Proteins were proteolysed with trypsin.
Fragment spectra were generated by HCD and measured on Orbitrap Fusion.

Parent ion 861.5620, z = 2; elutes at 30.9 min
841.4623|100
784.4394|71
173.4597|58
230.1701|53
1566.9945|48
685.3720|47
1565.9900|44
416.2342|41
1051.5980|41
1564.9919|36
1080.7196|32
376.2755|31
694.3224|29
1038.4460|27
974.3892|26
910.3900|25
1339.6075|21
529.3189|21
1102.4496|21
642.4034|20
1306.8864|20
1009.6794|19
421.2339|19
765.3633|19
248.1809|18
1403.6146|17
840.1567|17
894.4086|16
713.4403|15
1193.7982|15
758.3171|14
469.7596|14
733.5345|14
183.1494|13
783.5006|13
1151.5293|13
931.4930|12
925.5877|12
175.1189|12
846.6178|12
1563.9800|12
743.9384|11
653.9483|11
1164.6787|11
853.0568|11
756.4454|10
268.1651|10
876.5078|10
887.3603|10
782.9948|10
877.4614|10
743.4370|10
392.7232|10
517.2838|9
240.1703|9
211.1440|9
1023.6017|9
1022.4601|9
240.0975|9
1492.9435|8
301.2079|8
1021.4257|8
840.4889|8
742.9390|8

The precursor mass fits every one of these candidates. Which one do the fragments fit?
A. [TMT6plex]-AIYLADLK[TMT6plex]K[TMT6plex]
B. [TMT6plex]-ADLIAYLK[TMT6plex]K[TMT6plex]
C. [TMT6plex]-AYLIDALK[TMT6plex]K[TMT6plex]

B.

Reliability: 99%
Fragment annotation: 230.1701 -> intact tag; 301.2079 -> b(1); 376.2755 -> y(1); 416.2342 -> b(2); 529.3189 -> b(3); 642.4034 -> b(4); 653.9483 -> y(7)^2; 713.4403 -> b(5); 733.5345 -> y(2); 846.6178 -> y(3); 876.5078 -> b(6); 1009.6794 -> y(4); 1080.7196 -> y(5); 1193.7982 -> y(6); 1306.8864 -> y(7)